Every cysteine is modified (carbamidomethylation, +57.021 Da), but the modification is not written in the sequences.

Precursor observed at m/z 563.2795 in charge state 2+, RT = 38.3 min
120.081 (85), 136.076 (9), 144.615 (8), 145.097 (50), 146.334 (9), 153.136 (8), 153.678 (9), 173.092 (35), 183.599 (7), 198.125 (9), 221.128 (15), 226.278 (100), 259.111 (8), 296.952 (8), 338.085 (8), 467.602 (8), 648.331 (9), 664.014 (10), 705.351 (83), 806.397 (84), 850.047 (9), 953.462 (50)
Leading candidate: TAFTGSTEVGR
Assignment confidence: 0.90
Monoisotopic mass: 1124.5462 Da | Mass error: -1.6 ppm | Share of listed intensity explained: 64% | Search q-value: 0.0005 | Organism: Chlamydomonas reinhardtii | Stretches of unproven order: T1-A2, S6-R11
Assignments:
120.081 85 immonium F
136.076 9 unassigned
144.615 8 unassigned
145.097 50 a2
146.334 9 unassigned
153.136 8 unassigned
153.678 9 unassigned
173.092 35 b2
183.599 7 unassigned
198.125 9 unassigned
221.128 15 unassigned
226.278 100 unassigned
259.111 8 unassigned
296.952 8 unassigned
338.085 8 unassigned
467.602 8 unassigned
648.331 9 y6
664.014 10 unassigned
705.351 83 y7
806.397 84 y8
850.047 9 unassigned
953.462 50 y9

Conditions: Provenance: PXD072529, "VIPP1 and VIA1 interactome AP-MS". The study covers Synechocystis sp. PCC 6803 and Chlamydomonas reinhardtii. Recorded for this sample: extract: co-immunoprecipitation eluate, in-gel trypsin digest. Proteins were subjected to digestion with trypsin. The technique used to fragment the peptides was HCD.